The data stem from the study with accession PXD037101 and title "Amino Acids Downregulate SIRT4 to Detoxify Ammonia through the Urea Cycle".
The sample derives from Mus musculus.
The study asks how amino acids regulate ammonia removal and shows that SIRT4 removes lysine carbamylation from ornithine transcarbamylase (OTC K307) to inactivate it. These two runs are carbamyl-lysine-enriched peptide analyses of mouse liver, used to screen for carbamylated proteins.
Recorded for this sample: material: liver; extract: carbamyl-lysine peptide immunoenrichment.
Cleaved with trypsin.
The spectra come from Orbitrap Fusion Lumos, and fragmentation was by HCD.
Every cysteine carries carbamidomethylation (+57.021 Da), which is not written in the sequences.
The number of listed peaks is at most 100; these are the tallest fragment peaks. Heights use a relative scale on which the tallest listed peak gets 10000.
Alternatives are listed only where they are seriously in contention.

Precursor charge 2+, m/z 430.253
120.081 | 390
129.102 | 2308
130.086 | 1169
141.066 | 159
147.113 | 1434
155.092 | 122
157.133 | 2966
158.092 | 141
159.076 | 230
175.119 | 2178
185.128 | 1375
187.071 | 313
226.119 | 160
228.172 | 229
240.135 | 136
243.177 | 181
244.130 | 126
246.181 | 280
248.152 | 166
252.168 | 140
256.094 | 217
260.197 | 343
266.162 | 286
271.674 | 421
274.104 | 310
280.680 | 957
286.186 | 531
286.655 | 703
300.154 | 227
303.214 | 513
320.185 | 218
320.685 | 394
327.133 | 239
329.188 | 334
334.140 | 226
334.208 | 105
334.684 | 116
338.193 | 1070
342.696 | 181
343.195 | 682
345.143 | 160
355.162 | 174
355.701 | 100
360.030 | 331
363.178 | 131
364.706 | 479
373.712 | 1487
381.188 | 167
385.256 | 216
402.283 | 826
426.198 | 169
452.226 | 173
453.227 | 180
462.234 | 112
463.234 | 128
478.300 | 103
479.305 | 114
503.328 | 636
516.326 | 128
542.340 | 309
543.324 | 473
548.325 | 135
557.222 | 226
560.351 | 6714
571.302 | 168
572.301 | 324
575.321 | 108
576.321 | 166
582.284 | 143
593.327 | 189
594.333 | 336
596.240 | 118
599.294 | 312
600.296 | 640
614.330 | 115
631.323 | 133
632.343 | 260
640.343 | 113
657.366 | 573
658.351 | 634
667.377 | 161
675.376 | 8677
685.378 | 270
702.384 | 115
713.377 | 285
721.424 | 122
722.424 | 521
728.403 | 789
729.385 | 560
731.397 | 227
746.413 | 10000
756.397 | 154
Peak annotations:
175.12,y1 +R
303.21,y2 +K
402.28,y3 +V
503.33,y4 +T
252.17,y4(2+)
560.35,y5 +G
280.68,y5(2+)
675.38,y6 +D
338.19,y6(2+)
746.41,y7 +A
373.71,y7(2+)
185.13,b2 +IA
300.15,b3 +D
685.38,b7
343.20,b7(2+)
158.09,y1-NH3
286.19,y2-NH3
385.26,y3-NH3
542.34,y5-H2O
543.32,y5-NH3
271.67,y5-H2O(2+)
657.37,y6-H2O
658.35,y6-NH3
329.19,y6-H2O(2+)
728.40,y7-H2O
729.39,y7-NH3
364.71,y7-H2O(2+)
667.38,b7-H2O
334.68,b7-NH3(2+)
157.13,a2
141.07,internal GT-H2O
159.08,internal GT
187.07,internal AD
228.17,internal VK
256.09,internal DGT-H2O
274.10,internal DGT
Sequence: IADGTVKR (confidence 99%)
Modified residues: none | Chemical formula: C36H66N12O12 | Intensity explained: 74% | Residues the ladder does not order: none